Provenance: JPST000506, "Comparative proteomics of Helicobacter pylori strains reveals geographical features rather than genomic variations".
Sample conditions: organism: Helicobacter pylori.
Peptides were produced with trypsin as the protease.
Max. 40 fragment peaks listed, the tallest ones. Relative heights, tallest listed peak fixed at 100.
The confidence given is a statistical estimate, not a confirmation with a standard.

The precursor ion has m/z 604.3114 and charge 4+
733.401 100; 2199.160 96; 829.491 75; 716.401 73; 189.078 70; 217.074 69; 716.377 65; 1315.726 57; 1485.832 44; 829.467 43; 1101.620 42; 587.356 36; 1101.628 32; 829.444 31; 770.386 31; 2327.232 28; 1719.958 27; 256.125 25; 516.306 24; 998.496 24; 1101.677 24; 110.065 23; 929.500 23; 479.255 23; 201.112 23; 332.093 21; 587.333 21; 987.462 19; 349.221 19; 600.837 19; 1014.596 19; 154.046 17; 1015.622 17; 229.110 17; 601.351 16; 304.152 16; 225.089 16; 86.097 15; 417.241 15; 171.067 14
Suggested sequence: SEDIIHSFGIDVSK[+57.0215]IEAVIER
Chance of being right: 90%
Not ruled out: none
Theoretical neutral mass: 2413.2489 Da
Precursor error: -13.4 ppm
Explained intensity: 37%
Taxon: Helicobacter pylori
Precursor neutral mass: 2413.216 Da
Residues the ladder does not order: D3-H6, S7-F8, G9-I10, D11-V12, I19-R21
Fragment annotation:
  86.097 L/I immonium
  417.241 y3
  516.306 y4
  587.356 y5
  716.401 y6
  733.401 y19^3
  829.467 y7
  1014.596 y8
  1101.628 y9
  1315.726 y11
  1485.832 y13
  1719.958 y15
  2327.232 y20